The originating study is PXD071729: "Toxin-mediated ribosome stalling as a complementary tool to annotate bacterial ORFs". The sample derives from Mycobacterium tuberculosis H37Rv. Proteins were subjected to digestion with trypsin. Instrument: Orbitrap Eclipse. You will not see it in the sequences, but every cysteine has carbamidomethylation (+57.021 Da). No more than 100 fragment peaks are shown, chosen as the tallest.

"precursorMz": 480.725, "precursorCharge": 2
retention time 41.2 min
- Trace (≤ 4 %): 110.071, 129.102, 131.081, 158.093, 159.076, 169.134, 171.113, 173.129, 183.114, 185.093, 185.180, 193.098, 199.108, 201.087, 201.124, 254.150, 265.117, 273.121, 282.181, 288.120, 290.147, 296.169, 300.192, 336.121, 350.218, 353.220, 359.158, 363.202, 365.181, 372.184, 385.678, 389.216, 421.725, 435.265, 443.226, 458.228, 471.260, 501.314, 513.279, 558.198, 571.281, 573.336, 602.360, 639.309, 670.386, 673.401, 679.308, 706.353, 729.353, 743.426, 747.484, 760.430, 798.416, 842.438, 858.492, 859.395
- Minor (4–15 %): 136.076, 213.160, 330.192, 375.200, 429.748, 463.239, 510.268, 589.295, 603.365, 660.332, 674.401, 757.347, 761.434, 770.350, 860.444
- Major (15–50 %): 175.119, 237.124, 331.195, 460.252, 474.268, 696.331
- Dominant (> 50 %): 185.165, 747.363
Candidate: TYGEFSTR - 0.99
Modifications: none; Monoisotopic mass: 959.4349 Da; Backbone bonds with an ion: 6 of 7; Organism: Mycobacterium tuberculosis; Observed mass: 959.435 Da; Order not shown by the fragments: S6-T7
Fragment ions: y6 at 696.331 | y1 at 175.119 | a2 at 237.124 | imm Y at 136.076 | y4 at 510.268 | y5 at 639.309 | y1-NH3 at 158.093 | y7 at 859.395 | y6-NH3 at 679.308 | b2 at 265.117 | y3 at 363.202
Likely also present: VLSAEAVDR [z=2] - b2 at 213.160 | y2 at 290.147 | b3 at 300.192 | y3 at 389.216 | y4 at 460.252 | y5 at 589.295 | y6 at 660.332 | y7 at 747.363 | y8 at 860.444